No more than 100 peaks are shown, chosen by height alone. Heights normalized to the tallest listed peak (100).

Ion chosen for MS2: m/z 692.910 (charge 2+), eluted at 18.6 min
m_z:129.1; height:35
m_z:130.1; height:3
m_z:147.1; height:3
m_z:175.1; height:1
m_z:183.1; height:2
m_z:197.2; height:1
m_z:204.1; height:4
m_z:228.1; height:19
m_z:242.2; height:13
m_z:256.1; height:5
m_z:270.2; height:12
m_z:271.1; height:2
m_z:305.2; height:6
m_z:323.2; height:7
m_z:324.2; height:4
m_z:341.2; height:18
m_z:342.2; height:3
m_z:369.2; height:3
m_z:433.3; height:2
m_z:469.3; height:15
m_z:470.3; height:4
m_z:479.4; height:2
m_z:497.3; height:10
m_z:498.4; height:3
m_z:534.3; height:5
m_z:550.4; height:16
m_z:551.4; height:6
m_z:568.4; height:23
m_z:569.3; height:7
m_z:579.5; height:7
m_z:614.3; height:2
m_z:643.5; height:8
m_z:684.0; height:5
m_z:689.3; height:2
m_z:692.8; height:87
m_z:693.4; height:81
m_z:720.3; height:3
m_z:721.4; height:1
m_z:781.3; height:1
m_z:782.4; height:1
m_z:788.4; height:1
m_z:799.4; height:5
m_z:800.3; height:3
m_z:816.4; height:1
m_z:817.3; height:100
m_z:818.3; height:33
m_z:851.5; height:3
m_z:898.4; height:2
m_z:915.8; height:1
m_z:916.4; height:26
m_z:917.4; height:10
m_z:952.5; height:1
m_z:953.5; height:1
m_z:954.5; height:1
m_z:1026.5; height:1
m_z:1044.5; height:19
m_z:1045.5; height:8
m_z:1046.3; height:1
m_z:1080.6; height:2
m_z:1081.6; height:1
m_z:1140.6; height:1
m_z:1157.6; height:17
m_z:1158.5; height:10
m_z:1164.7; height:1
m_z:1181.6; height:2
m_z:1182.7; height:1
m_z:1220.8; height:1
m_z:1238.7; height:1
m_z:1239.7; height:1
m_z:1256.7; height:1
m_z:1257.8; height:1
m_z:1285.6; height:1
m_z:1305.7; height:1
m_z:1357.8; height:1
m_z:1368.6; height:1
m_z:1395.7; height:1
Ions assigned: {"147.1": "y1 +K", "204.1": "y2 +G", "305.2": "y3 +T", "534.3": "y5 +TQ", "720.3": "y7 +GE", "817.3": "y8 +P", "916.4": "y9 +V", "1044.5": "y10 +K", "1157.6": "y11 +L", "579.5": "y11++", "643.5": "y12++ +K", "228.1": "b2 +VK", "341.2": "b3 +L", "469.3": "b4 +K", "568.4": "b5 +V", "851.5": "b8 +PGE", "1080.6": "b10 +TQ", "1181.6": "b11 +T", "1238.7": "b12 +G", "129.1": "y1-H2O", "799.4": "y8-H2O", "898.4": "y9-H2O", "323.2": "b3-H2O", "550.4": "b5-H2O", "684.0": "prec-H2O++", "470.3": "b4 13C", "569.3": "b5 13C", "721.4": "y7 13C", "818.3": "y8 13C", "917.4": "y9 13C", "1045.5": "y10 13C", "1081.6": "b10 13C", "1158.5": "y11 13C", "1182.7": "b11 13C", "1239.7": "b12 13C"}
Proposed peptides:
#1 VKLKVPGETQTGK, probability 0.99
Theoretical neutral mass: 1383.8086 Da | Matched intensity: 63% | Bond coverage: 10 of 12 | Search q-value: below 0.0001 | Order taken from the database: G7-E8, T9-Q10

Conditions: The peptides come from proteins digested with trypsin. Mass spectrometer Orbitrap Fusion, fragmentation HCD. Fragment tolerance: 0.5 m/z.